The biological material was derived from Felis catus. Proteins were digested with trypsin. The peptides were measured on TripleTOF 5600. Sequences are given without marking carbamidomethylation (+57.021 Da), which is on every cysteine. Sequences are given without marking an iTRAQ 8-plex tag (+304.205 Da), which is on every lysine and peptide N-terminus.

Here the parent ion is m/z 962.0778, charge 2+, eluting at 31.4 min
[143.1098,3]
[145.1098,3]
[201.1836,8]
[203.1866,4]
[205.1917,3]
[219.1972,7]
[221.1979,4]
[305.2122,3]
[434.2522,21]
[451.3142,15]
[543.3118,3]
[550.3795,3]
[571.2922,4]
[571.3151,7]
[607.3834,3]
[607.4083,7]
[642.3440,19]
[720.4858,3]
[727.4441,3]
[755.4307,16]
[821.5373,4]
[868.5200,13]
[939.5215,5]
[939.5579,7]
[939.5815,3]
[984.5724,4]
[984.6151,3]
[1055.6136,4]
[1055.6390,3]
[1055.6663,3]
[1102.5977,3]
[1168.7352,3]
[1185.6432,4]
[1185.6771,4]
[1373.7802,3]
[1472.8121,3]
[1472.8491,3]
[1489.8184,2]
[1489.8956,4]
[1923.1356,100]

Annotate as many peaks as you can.
| m/z | ion |
|---|---|
| 451.31 | y1 |
| 550.38 | y2 |
| 607.41 | y3 |
| 720.49 | y4 |
| 821.54 | y5 |
| 984.62 | y6 |
| 1055.64 | y7 |
| 1168.74 | y8 |
| 1489.90 | y11 |
| 434.25 | b1 |
| 571.32 | b2 |
| 642.34 | b3 |
| 755.43 | b4 |
| 868.52 | b5 |
| 939.56 | b6 |
| 1373.78 | b10 |
| 1472.85 | b11 |
| 1185.64 | b8-18 |
| 543.31 | a2 |
| 727.44 | a4 |
| 305.21 | cleaved tag |

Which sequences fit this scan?
EHALLAYTLGVK
Confidence: 99%